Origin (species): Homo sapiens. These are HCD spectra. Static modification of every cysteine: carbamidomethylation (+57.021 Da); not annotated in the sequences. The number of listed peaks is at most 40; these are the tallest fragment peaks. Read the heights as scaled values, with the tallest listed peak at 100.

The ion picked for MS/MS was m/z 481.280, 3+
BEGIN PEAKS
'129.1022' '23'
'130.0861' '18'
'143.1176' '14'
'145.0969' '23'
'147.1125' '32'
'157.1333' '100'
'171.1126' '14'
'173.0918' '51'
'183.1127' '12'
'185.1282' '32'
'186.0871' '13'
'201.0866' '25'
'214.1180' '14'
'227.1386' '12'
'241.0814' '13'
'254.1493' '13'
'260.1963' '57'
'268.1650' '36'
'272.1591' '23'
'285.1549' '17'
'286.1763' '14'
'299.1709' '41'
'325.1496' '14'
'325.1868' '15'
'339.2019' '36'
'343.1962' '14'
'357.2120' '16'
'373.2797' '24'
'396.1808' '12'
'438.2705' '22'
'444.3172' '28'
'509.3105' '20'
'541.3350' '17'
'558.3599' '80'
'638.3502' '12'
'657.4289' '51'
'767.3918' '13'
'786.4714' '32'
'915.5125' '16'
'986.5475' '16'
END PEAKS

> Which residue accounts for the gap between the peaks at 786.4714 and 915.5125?
Observed difference: 129.0411. Matching residue: glutamate (E). Residue mass: 129.0426.

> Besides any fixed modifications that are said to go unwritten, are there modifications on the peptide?
No, none.

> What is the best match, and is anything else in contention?
ALTAVAEEVNAILK
Certainty: 99%

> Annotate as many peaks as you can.
129.10 y1-H2O, 130.09 y1-NH3, 143.12 AV-CO internal, 145.10 TA-CO internal, 147.11 y1, 157.13 a2, 171.11 AV internal, 173.09 TA internal, 185.13 b2, 186.09 NA internal, 201.09 AE internal, 214.12 VN internal, 254.15 TAV-H2O internal, 260.20 y2, 268.17 b3-H2O, 272.16 TAV internal, 285.15 VNA internal, 286.18 b3, 299.17 NAI internal, 339.20 b4-H2O, 343.20 TAVA internal, 357.21 b4, 373.28 y3, 438.27 b5-H2O, 444.32 y4, 509.31 b6-H2O, 541.34 y5-NH3, 558.36 y5, 638.35 b7-H2O, 657.43 y6, 767.39 b8-H2O, 786.47 y7, 915.51 y8, 986.55 y9

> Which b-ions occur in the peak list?
b2, b3 and b4.

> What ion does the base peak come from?
Peak at m/z 157.1333, assigned a2: the first 2 residues (AL), charge 1+, minus CO.